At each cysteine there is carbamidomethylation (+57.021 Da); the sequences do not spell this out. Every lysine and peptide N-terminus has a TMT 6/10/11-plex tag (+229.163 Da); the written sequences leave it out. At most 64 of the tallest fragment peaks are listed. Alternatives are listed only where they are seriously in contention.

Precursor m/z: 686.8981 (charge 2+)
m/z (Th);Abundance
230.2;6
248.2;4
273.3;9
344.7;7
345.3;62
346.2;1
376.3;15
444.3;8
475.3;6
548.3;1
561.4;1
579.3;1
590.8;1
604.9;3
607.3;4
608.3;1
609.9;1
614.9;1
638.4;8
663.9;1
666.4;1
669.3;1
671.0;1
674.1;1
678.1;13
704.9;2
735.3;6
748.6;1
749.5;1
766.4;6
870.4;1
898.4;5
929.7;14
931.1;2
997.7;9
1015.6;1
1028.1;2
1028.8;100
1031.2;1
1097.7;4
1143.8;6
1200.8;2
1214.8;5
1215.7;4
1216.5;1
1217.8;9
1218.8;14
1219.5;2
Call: N[Deamidated]VYQYVK - 99%
Modified residues: deamidation on N1
Calculated mass: 1371.7804 Da
Backbone bonds with an ion: 6 of 6
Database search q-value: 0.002
Species: Paratrimastix pyriformis
Stretches of unproven order: none
Assignments: 1028.8 = y6; 345.3 = b1; 376.3 = y1; 929.7 = y5; 678.1 = prec-H2O^2; 997.7 = b6; 638.4 = y3; 444.3 = b2; 735.3 = b4; 475.3 = y2; 766.4 = y4; 898.4 = b5; 607.3 = b3; 608.3 = b3 13C

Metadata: Taxonomy: Paratrimastix pyriformis. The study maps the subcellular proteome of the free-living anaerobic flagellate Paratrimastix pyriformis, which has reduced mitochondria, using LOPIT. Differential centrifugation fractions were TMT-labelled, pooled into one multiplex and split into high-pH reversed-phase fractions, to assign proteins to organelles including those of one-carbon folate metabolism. Cleavage enzyme: trypsin. Recorded with CID fragmentation (instrument: Orbitrap Fusion). The fragment scans are low resolution (about ±0.5 m/z).